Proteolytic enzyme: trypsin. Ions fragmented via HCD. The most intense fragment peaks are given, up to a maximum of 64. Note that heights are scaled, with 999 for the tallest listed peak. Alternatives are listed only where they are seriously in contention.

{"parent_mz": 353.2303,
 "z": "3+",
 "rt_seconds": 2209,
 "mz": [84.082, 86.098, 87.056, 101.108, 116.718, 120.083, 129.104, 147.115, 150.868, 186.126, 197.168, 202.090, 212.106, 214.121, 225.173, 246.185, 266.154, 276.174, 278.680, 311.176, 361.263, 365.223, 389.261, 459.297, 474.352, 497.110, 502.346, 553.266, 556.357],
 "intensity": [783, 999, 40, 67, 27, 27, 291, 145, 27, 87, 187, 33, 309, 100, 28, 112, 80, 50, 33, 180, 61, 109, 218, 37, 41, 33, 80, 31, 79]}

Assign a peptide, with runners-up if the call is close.
KFIIPNVVK [very strong]

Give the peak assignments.
84.082: K-NH3 immonium
86.098: L/I immonium
87.056: N immonium
101.108: a1
120.083: F immonium
129.104: y1-H2O
147.115: y1
186.126: b3-H2O^2
212.106: internal-PN
214.121: internal-NV
246.185: y2
276.174: b2
278.680: y5^2
311.176: internal-PNV
361.263: a3
389.261: b3
459.297: y4
474.352: a4
502.346: b4
556.357: y5

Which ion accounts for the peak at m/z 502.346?
Ion b4 is the peak at m/z 502.346: the first 4 residues (KFII), charge 1+.

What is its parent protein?
L-lactate dehydrogenase A chain (LDHA, P13491, Oryctolagus cuniculus), residues 118 to 126; number of other genes with the same peptide: 1.